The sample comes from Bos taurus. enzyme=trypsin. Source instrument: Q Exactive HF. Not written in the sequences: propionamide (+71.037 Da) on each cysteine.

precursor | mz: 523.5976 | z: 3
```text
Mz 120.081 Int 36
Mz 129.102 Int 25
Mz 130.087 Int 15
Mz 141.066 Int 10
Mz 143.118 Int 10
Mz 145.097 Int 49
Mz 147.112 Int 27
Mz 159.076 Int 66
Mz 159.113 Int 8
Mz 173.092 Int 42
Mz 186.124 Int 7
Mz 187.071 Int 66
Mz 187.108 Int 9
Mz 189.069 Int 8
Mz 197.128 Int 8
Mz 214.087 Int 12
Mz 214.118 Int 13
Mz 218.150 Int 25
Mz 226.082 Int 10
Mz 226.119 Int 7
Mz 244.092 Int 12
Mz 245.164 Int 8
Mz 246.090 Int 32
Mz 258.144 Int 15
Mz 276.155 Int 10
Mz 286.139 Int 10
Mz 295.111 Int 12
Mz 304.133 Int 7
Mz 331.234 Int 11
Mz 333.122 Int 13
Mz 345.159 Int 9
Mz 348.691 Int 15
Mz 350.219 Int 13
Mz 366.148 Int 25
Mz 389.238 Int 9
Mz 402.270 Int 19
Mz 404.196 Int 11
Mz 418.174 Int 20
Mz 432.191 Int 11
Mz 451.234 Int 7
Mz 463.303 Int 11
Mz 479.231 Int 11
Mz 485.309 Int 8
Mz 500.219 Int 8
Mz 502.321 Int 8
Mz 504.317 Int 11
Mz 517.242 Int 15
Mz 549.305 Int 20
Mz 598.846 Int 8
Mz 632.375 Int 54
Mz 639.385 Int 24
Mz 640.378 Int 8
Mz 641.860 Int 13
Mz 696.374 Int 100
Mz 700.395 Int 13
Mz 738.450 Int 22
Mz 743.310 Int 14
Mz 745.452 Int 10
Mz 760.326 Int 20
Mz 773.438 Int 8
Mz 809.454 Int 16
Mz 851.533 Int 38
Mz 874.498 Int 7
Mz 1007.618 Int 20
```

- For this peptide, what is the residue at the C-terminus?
  K, lysine.

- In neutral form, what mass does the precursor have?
  The neutral mass is 1567.771 Da, from (m/z − 1.00728) × 3.

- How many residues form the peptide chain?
  The peptide is 14 residues long.

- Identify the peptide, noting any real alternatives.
  TAMNVNEIFM(+15.99)AIAK - firm

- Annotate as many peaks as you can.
  immonium F at 120.081; y1-H2O at 129.102; y1-NH3 at 130.087; a2 at 145.097; y1 at 147.112; b2 at 173.092; y2 at 218.150; b3 at 304.133; y3 at 331.234; int(MNV) at 345.159; y6++ at 348.691; int(FM(+15.99)A) at 366.148; y4 at 402.270; b4 at 418.174; int(IFM(+15.99)A) at 479.231; y5-CH4SO at 485.309; b5-NH3 at 500.219; b5 at 517.242; y5 at 549.305; y6-CH4SO at 632.375; y6 at 696.374; b7 at 760.326; y7 at 809.454; y8-CH4SO at 874.498